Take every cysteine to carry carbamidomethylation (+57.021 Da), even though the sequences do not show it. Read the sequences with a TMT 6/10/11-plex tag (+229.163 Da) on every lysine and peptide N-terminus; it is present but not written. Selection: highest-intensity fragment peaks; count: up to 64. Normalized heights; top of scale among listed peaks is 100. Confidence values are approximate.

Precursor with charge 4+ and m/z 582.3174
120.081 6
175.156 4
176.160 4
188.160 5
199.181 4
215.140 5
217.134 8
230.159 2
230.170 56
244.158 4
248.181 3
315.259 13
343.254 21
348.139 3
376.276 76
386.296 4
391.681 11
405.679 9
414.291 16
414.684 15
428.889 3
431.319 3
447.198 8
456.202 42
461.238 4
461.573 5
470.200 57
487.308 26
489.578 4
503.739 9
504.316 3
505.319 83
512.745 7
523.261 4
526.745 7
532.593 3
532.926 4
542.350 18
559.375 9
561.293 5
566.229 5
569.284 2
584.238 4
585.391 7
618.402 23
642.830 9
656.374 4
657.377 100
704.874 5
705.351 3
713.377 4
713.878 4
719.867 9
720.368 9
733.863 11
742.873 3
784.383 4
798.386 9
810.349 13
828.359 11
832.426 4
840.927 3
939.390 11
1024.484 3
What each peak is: 120.081 imm F, 230.170 whole tag, 244.158 y(2)-H2O++, 315.259 a(1), 343.254 b(1), 376.276 y(1), 386.296 a(2), 414.291 b(2), 487.308 y(2)-H2O, 505.319 y(2), 542.350 b(3), 618.402 y(3), 657.377 b(4), 713.377 y(10)++, 713.878 y(10)++ isotope
Putative peptide: LAQDPFPLYPGELLEK, carrying a calcium ion in place of two protons (+37.947 Da) at an undetermined site (0.90)
Precursor neutral mass: 2325.240 Da

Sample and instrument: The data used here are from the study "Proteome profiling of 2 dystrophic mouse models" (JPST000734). Organism of origin: Mus musculus. Sample details: strain: C57BL/6 background; material: tibialis anterior muscle; health: mixed: healthy and Duchenne muscular dystrophy models; time: 80 weeks of age; multiplexed genotypes: wild type, mdx, mdx52 (3 mice each); fraction: IEF fraction 30. Protease used: trypsin. Setup: Q Exactive, HCD.